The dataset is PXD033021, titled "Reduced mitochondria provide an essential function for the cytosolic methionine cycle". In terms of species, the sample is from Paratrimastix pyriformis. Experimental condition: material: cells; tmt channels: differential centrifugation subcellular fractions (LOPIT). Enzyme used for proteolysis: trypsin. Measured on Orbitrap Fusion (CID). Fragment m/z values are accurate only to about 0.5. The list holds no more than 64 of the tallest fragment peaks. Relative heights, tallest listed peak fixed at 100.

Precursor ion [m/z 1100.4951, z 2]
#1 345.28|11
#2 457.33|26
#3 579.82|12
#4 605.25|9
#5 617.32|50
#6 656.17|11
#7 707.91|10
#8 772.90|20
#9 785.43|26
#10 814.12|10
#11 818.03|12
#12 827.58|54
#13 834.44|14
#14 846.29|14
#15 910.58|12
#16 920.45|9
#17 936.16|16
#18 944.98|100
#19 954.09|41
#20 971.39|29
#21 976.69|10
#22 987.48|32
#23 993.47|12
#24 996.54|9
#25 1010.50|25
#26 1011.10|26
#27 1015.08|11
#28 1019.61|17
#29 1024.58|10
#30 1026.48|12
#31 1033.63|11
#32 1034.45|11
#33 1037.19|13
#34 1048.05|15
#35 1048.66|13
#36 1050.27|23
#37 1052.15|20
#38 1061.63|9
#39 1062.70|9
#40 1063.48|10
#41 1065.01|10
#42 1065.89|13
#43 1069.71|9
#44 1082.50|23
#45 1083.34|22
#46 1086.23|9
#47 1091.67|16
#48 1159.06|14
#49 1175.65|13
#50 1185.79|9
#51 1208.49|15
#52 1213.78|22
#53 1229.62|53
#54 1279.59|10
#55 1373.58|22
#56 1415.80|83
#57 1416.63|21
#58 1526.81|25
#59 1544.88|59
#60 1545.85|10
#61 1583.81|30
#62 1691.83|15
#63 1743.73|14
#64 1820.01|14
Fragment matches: 656.17: y6, 785.43: y7 +E, 971.39: y8 +W, 1213.78: y11 +NGA, 1373.58: y12 +C[+57.0215], 1583.81: y14 +PL, 1743.73: y15 +C[+57.0215], 457.33: b2 +[+229.1629]-QV, 617.32: b3 +C[+57.0215], 827.58: b5 +PL, 987.48: b6 +C[+57.0215], 1229.62: b9 +NGA, 1415.80: b10 +W, 1544.88: b11 +E, 1691.83: b12 +F, 1820.01: b13 +Q, 1024.58: y9-H2O, 1082.50: y10-NH3, 1526.81: b11-H2O, 1091.67: parent-H2O++, 1416.63: b10 isotope, 1545.85: b11 isotope
Top candidate: [+229.1629]-QVC[+57.0215]PLC[+57.0215]NGAWEFQSMGS
Reliability: near certain
Other contenders: none
Molecular formula: C91[13C]4H143N24[15N]O29S3 | Calculated mass: 2198.9750 Da | Mass error: +0.3 ppm | Bond coverage: 9 of 16 | Observed mass: 2198.976 Da | Residues whose order the peaks leave open: Q1-V2, P4-L5, N7-A9, S14-S17